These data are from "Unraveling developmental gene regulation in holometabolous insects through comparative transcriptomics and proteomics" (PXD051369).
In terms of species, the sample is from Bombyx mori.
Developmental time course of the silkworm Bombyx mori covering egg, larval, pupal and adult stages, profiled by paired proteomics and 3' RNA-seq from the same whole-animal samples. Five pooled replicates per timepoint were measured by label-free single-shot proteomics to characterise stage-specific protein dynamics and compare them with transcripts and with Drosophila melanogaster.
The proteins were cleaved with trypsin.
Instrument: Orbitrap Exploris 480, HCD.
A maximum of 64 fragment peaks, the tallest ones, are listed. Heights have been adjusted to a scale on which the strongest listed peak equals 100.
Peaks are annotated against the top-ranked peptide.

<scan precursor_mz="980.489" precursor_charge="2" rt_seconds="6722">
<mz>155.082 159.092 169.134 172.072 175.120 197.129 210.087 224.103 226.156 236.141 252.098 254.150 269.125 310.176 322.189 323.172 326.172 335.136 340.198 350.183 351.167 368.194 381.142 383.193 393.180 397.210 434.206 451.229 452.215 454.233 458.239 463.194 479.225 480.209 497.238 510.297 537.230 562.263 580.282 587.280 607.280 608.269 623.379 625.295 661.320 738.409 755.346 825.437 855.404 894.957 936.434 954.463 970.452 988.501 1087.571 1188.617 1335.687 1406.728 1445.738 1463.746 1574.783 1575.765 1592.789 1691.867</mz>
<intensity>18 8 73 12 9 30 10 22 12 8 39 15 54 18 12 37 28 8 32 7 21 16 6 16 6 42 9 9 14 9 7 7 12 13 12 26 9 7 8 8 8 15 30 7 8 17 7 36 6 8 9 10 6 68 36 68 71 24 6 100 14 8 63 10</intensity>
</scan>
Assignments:
ion	m/z
y2 +YK	310.176
y3 +S	397.210
y4 +L	510.297
y5 +L	623.379
y6 +D	738.409
y7 +S	825.437
y8 +Y	988.501
y9 +V	1087.571
y10 +T	1188.617
y11 +F	1335.687
y12 +A	1406.728
y13 +G	1463.746
y14 +E	1592.789
y15 +V	1691.867
y16++ +P	894.957
b2 +NG	172.072
b3 +P	269.125
b4 +V	368.194
b5 +E	497.238
b7 +GA	625.295
y13-H2O	1445.738
y14-H2O	1574.783
y14-NH3	1575.765
b3-NH3	252.098
b4-H2O	350.183
b4-NH3	351.167
b5-H2O	479.225
b5-NH3	480.209
b6-NH3	537.230
b7-H2O	607.280
b7-NH3	608.269
b9-H2O	855.404
b10-H2O	954.463
a4	340.198
internal GP	155.082
internal PV-CO	169.134
internal PV	197.129
internal GPV	254.150
internal PVE	326.172
internal GPVE	383.193
internal PVEGA	454.233
Assignment: NGPVEGAFTVYSDLLSYK 99%
PTMs: none
Calculated monoisotopic mass: 1958.9626 Da
Explained intensity: 82%
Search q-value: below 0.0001
Protein: Cathepsin B (Q9BLI9)
Position in protein: 248-265
Taxon: Bombyx mori
Observed mass: 1958.963 Da